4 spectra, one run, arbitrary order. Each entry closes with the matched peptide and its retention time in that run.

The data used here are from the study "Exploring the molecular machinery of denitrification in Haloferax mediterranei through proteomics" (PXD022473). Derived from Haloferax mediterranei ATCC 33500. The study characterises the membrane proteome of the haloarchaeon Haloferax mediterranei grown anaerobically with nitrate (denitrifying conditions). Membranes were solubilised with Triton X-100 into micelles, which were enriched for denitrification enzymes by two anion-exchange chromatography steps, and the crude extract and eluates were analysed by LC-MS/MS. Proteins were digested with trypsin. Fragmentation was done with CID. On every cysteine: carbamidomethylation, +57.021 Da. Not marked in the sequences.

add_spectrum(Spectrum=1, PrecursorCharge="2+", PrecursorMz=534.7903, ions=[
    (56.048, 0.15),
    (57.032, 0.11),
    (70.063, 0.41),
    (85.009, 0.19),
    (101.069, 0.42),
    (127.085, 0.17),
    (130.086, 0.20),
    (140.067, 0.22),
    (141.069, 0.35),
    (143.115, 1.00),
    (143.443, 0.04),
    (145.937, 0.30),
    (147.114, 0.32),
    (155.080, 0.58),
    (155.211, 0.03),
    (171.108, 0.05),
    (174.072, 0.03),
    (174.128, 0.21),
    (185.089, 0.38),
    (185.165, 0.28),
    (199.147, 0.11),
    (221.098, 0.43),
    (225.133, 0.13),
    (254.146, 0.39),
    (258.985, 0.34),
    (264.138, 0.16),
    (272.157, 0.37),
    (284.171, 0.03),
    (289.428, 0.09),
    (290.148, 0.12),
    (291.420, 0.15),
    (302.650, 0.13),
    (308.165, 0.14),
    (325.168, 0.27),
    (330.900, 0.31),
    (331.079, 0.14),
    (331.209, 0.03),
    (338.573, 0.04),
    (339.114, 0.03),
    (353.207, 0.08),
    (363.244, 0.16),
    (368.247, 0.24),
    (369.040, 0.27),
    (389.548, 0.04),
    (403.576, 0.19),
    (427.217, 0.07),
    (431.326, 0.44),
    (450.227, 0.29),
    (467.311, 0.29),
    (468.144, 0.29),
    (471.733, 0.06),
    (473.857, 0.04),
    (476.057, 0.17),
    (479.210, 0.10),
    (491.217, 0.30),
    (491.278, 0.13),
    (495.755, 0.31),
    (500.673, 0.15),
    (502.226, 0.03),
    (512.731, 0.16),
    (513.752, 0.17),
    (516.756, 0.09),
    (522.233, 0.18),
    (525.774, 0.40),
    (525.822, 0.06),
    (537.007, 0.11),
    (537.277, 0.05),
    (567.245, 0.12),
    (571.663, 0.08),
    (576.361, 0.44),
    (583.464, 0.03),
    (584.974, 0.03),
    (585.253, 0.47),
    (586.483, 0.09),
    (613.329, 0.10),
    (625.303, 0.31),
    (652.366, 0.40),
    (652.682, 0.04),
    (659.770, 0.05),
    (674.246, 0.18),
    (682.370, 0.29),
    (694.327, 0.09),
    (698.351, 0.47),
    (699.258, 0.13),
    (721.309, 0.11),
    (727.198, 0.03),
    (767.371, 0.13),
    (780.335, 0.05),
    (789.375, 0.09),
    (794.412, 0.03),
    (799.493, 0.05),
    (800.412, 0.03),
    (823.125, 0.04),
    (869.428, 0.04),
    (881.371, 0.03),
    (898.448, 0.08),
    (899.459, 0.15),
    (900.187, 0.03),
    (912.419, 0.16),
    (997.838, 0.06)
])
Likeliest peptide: AVTVLGEDHK [0.95]
Ions assigned:
143.115  a(2)
698.351  y(6)
585.253  y(5)
652.366  b(7)-H2O
525.774  parent-H2O++
254.146  b(3)-H2O
272.157  b(3)
147.114  y(1)
130.086  y(1)-NH3
567.245  y(5)-H2O
898.448  y(8)
171.108  b(2)
284.171  y(2)
Recorded at 25.1 min

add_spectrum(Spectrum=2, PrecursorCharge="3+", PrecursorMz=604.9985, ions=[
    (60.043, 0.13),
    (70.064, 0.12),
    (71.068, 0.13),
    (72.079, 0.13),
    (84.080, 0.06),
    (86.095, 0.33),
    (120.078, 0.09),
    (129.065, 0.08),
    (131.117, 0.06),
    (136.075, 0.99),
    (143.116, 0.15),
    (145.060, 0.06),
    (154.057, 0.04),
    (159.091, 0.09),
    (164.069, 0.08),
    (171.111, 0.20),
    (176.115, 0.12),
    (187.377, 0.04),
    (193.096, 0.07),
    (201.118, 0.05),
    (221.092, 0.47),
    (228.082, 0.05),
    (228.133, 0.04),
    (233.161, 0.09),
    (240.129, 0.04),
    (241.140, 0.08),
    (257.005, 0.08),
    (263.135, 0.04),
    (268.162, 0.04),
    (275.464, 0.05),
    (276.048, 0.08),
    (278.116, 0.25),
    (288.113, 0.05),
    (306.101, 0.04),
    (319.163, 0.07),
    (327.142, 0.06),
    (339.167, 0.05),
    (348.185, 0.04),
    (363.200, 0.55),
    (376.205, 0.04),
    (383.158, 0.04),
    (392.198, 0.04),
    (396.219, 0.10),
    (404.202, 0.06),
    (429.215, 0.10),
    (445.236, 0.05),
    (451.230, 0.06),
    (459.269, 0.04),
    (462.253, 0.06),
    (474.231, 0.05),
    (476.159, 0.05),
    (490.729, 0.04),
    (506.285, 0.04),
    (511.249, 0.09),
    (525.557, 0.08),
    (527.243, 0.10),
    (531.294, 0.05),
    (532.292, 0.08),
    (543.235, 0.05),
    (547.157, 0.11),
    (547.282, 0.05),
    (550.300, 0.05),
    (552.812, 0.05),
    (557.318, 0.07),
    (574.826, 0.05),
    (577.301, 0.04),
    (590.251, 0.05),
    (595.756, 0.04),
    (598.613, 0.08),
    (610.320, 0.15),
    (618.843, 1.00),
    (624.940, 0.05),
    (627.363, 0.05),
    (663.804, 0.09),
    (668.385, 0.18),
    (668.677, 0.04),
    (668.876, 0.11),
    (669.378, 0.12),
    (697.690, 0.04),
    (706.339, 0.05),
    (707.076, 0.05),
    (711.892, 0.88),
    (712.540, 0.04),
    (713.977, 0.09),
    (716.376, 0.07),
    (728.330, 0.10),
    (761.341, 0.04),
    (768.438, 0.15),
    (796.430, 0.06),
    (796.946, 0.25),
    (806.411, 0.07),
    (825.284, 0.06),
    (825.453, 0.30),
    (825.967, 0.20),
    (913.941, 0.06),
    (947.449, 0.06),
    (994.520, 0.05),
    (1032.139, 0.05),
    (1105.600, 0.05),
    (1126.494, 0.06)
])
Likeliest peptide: YGGISVPQAVDVAPQRR [0.99]
Ions assigned:
618.843  y(11)++
136.075  immonium Y
711.892  y(13)++
221.092  b(2)
86.095  immonium L/I
825.453  y(16)++
278.116  b(3)
796.946  y(15)++
171.111  internal-GI
668.385  y(12)++
610.320  y(11)-NH3++
768.438  y(14)++
60.043  immonium S
72.079  immonium V
70.064  immonium P
511.249  internal-PQAVD
193.096  a(2)
462.253  y(8)-NH3++
627.363  y(5)
506.285  y(9)++
577.301  b(6)
228.133  internal-GGI
Recorded at 58.6 min

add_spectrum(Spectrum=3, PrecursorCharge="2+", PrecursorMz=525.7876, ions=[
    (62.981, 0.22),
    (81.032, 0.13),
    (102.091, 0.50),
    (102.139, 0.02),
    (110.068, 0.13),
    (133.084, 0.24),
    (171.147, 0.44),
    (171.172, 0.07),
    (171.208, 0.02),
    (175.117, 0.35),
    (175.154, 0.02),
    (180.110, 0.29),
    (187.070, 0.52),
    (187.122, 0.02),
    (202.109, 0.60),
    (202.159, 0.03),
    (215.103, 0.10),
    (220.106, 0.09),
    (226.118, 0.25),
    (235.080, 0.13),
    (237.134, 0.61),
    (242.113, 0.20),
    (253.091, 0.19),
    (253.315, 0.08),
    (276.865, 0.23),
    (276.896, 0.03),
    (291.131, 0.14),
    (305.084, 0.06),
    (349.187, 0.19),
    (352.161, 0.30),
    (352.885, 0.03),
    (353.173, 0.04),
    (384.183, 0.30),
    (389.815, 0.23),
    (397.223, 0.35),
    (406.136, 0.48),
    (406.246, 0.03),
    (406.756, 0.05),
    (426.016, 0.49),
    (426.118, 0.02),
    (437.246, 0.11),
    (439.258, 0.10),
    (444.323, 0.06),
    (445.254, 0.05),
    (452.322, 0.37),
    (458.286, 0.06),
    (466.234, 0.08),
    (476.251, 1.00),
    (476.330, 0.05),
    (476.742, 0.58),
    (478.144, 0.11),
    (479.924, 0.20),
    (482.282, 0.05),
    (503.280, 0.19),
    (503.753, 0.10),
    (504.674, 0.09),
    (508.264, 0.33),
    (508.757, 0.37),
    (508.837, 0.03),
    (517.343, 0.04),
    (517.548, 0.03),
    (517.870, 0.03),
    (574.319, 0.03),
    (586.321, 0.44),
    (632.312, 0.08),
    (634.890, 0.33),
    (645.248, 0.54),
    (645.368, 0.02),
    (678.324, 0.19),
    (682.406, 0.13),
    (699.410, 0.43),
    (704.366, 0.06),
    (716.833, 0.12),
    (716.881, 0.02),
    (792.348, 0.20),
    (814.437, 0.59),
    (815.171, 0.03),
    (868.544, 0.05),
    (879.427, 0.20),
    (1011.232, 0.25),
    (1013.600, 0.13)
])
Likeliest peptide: VHDLPQSVR [0.99]
Ions assigned:
476.251  y(8)++
237.134  b(2)
814.437  y(7)
586.321  y(5)
699.410  y(6)
175.117  y(1)
352.161  b(3)
110.068  immonium H
Recorded at 23.5 min

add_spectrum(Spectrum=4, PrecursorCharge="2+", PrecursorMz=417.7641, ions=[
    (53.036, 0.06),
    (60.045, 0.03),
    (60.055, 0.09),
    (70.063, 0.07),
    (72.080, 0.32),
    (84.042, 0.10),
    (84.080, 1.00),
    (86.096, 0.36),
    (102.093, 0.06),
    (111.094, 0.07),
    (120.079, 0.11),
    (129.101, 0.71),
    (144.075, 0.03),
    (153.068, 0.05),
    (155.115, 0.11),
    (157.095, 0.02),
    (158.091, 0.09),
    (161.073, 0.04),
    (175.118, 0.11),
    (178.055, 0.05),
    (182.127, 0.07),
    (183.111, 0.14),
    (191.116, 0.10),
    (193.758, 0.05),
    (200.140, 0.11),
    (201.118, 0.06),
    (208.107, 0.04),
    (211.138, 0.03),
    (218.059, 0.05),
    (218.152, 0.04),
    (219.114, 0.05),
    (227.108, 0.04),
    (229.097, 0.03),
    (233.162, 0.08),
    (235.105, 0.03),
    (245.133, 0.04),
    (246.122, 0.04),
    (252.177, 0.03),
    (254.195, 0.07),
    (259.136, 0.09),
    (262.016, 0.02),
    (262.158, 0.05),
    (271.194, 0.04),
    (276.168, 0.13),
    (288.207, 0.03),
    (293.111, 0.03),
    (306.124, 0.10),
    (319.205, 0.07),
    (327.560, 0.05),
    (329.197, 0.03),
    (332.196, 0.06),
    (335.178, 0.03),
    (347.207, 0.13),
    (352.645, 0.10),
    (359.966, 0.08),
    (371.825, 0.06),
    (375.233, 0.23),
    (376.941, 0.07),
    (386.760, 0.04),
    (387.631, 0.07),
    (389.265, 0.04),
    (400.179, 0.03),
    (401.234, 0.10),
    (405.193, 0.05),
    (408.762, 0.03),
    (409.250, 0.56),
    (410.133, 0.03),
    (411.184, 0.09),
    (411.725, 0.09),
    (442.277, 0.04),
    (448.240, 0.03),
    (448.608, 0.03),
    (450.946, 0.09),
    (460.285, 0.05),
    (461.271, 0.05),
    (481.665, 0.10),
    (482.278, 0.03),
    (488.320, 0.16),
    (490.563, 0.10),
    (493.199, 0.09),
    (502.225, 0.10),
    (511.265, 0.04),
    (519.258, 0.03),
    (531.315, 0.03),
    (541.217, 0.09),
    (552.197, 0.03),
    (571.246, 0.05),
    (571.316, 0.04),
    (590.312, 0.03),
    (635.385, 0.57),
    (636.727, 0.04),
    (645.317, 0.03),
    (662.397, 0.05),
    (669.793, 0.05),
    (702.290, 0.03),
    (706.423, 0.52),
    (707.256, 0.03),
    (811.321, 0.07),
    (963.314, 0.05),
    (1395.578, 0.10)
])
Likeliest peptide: KAFLVTR [0.99]
Ions assigned:
84.080  immonium K-NH3
635.385  y(5)
409.250  parent-NH3++
706.423  y(6)
86.096  immonium L/I
72.080  immonium V
375.233  y(3)
488.320  y(4)
183.111  b(2)-NH3
276.168  y(2)
347.207  b(3)
175.118  y(1)
200.140  b(2)
120.079  immonium F
158.091  y(1)-NH3
259.136  y(2)-NH3
182.127  b(2)-H2O
332.196  internal-AFL
461.271  internal-FLVT
460.285  b(4)
442.277  b(4)-H2O
408.762  parent-H2O++
329.197  b(3)-H2O
Recorded at 28.5 min